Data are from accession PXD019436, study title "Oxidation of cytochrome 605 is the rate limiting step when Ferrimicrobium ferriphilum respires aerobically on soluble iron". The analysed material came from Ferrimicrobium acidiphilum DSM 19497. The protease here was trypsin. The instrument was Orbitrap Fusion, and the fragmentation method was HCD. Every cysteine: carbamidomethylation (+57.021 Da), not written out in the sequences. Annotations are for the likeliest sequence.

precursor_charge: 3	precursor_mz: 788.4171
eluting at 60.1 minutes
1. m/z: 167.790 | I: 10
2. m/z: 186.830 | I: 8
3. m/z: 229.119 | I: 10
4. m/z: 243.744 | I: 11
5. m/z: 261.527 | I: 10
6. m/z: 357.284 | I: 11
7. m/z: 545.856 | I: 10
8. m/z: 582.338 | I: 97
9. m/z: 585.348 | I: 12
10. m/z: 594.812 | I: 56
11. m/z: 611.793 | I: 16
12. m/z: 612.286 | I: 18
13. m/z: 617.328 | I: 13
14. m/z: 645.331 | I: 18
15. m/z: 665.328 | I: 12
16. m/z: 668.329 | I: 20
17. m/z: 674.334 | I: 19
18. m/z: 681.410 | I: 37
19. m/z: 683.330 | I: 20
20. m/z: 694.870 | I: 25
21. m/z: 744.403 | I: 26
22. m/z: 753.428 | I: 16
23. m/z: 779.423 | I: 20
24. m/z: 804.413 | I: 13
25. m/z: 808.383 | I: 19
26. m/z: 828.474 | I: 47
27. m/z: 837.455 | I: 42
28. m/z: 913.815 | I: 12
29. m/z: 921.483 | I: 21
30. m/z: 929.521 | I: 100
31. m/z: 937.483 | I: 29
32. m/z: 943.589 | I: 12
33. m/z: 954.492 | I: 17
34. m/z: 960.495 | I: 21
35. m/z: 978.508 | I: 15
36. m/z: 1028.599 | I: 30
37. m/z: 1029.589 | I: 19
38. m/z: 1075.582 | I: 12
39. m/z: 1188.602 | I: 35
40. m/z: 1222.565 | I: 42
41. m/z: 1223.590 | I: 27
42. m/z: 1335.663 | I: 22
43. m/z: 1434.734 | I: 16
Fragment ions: 582.338 is y5 | 681.410 is y6 +V | 828.474 is y7 +F | 929.521 is y8 +T | 1028.599 is y9 +V | 808.383 is b8 | 921.483 is b9 +L | 978.508 is b10 +G | 1222.565 is b12 +DE | 611.793 is b12 2+ | 1335.663 is b13 +L | 668.329 is b13 2+ | 1434.734 is b14 +V | 960.495 is b10-H2O | 229.119 is ID internal
Leading candidate: LHIDSGNALGDELVTFVPNPVR
Confidence: probable, 90%
Also possible: -
Mods: none
Formula: C105H167N29O33
Mass error: +0.6 ppm
Matched intensity: 49%
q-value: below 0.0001
Protein match: Bacterial membrane flanked domain protein (FEAC_25270, A0A0D8FR65)
Measured neutral mass: 2362.229 Da
Order not fixed by the main ion series: L1-A8, D11-E12, P18-R22